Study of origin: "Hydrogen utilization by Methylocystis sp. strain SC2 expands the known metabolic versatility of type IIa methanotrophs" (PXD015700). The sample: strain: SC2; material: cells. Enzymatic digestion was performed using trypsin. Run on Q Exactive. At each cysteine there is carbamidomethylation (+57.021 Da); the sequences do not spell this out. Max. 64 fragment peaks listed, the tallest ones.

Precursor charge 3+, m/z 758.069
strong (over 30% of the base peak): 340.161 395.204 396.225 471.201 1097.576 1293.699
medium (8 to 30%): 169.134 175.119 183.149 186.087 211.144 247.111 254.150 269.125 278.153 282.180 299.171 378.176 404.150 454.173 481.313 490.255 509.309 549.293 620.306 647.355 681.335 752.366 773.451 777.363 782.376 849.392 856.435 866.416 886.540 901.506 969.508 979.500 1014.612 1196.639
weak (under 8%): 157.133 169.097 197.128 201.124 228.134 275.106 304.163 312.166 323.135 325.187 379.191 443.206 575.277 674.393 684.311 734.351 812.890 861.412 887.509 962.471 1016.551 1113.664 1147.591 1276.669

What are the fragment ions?
169.134 (int(PV-28)) | 183.149 (int(PI-28)) | 186.087 (int(NA)) | 197.128 (int(PV)) | 211.144 (int(PI)) | 228.134 (int(NI)) | 254.150 (int(PVG)) | 269.125 (b(3)) | 278.153 (y(2)) | 282.180 (int(PIA)) | 299.171 (int(IAN)) | 312.166 (a(4)) | 323.135 (b(4)-17) | 325.187 (int(NIP)) | 340.161 (b(4)) | 379.191 (y(6)^2) | 396.225 (int(PIAN)) | 443.206 (a(5)) | 454.173 (b(5)-17) | 471.201 (b(5)) | 509.309 (int(PIANI)) | 549.293 (y(10)^2) | 620.306 (y(5)) | 647.355 (y(12)^2) | 681.335 (b(7)) | 752.366 (b(8)) | 849.392 (b(9)-17) | 856.435 (y(7)) | 866.416 (b(9)) | 901.506 (y(17)^2) | 962.471 (b(10)-17) | 969.508 (y(8)) | 979.500 (b(10)) | 1097.576 (y(10)) | 1196.639 (y(11)) | 1276.669 (y(12)-17) | 1293.699 (y(12))

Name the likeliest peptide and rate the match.
PGNAMPIANIPVGAIVHNVEMK
How sure: 0.99

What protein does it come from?
Large ribosomal subunit protein uL2 (rplB, A0ABX6EJS1, Methylocystis rosea), residues 126 to 147.

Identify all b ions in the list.
b3, b4, b5, b7, b8, b9 and b10.